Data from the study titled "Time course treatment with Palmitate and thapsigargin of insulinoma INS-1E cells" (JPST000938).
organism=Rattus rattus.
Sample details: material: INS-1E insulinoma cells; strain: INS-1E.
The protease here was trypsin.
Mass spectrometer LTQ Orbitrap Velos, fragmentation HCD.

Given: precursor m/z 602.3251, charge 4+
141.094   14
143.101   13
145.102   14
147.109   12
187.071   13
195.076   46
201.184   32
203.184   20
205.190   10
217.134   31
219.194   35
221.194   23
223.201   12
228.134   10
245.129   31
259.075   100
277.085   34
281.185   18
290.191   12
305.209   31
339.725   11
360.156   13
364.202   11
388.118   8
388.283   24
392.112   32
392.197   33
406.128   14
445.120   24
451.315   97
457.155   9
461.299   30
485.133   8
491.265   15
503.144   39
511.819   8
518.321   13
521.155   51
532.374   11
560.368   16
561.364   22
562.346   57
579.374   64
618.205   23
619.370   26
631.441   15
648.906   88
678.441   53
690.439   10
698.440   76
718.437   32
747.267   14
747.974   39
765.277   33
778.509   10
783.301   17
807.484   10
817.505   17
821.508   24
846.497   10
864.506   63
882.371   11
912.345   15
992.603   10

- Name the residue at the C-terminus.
  It is lysine (K).

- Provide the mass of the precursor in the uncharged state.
  Neutral mass: 2405.271 Da; formula: (m/z − 1.00728) × 4.

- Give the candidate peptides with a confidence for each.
  (ac)-SM(ox)EDPFFVVK(itraq8)GEVQK(itraq8)
Estimated confidence: very high
Other possibilities: none

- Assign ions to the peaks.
  259.08 -> b2-H2O; 451.32 -> y1; 648.91 -> y6++; 698.44 -> y7++; 579.37 -> y2; 864.51 -> y5; 562.35 -> y2-NH3; 678.44 -> y3; 521.16 -> b4; 503.14 -> b4-H2O; 747.97 -> y8++; 277.09 -> b2; 392.20 -> int PFF; 765.28 -> b6; 392.11 -> int M(ox)ED; 718.44 -> int VK(itraq8)GE; 217.13 -> int PF-CO; 305.21 -> tag ion; 245.13 -> int PF; 619.37 -> int K(itraq8)GE; 821.51 -> y9++; 618.21 -> b5; 561.36 -> y2-H2O; 912.35 -> b7; 491.27 -> int PFFV; 631.44 -> int VVK(itraq8); 747.27 -> b6-H2O; 406.13 -> b3; 187.07 -> int GE; 360.16 -> int DPF; 290.19 -> y2++; 532.37 -> int VK(itraq8); 339.73 -> y3++; 778.51 -> int FVVK(itraq8); 846.50 -> y5-H2O; 228.13 -> int VQ; 807.48 -> y4; 457.16 -> b4-CH4SO; 388.12 -> b3-H2O